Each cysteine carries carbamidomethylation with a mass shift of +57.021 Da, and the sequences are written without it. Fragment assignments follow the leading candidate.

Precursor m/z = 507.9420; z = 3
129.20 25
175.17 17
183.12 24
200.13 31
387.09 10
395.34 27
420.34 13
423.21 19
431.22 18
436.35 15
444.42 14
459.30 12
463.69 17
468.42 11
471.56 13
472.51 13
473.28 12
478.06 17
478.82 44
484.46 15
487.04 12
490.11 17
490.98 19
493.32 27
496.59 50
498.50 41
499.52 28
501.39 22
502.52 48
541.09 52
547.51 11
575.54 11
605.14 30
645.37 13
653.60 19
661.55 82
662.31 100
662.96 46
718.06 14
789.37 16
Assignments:
| m/z | ion |
|---|---|
| 175.17 | y1 |
| 183.12 | b2-NH3 |
| 200.13 | b2 |
| 395.34 | y7^2 |
| 431.22 | b8^2 |
| 444.42 | y4 |
| 463.69 | y8^2 |
| 484.46 | y13^3 or y5-NH3 |
| 501.39 | y5 |
| 541.09 | y10^2 |
| 605.14 | y11^2 |
| 661.55 | y6 |
| 662.31 | y12^2 |
| 789.37 | y7 |
Best match: AQNKGPHKCGGVLR [99%]
PTMs: only the fixed ones
Theoretical neutral mass: 1520.7994 Da
Matched intensity: 45%
Cleavages seen: 9 of 13
Neutral mass: 1520.804 Da

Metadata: Sample species: Sus scrofa domesticus. Extracellular vesicles isolated by differential ultracentrifugation and 0.22 µm filtration; lysed in 8 M urea, trypsin digested; nano-LC C18 75 min gradient on UltiMate 3000 coupled to Orbitrap Fusion Lumos, positive mode, data-dependent acquisition. Sample details: strain: Duroc; material: seminal plasma extracellular vesicles; method: nano-LC C18, Orbitrap Fusion Lumos, positive mode, data-dependent acquisition. Enzymatic digestion was performed using trypsin. For these spectra the fragmentation method was HCD. MS2 resolution: low (0.5 m/z tolerance).